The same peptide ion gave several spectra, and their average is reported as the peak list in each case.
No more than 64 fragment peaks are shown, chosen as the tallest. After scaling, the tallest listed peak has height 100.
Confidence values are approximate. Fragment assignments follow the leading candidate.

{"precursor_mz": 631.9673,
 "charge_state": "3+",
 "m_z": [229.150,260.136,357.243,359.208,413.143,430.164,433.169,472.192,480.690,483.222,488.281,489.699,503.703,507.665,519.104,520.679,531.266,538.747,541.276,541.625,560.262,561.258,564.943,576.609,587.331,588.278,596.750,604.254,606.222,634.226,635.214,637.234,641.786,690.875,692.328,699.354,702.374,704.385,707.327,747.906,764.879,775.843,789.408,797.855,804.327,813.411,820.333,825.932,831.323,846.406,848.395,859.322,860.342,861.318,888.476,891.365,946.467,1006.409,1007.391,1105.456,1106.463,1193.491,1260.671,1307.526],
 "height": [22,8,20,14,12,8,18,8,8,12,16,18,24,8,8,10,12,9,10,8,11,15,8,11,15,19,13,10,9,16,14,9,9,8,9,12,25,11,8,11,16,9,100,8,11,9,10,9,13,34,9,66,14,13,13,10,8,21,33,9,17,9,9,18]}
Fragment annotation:
229.150	y2
260.136	MK internal
357.243	y3
359.208	VMK internal
430.164	b7^2
433.169	SDVM internal
488.281	y4
503.703	b8^2
596.750	b10^2
606.222	a5
634.226	b5
699.354	y12^2
702.374	y6
764.879	y13^2
789.408	y7
831.323	a7
846.406	y14^2
859.322	b7
888.476	y8
1006.409	b8
1105.456	b9
1260.671	y11
1307.526	b11
Interpretation: DSYMHPQFVSDVMKPL [secure, 99%]
Modified residues: none
Theoretical neutral mass: 1892.8801 Da
Intensity explained: 52%
Order not fixed by the main ion series: D1-S2, P6-Q7, P15-L16

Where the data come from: Species of origin: Zea mays. The fragments were produced by CID.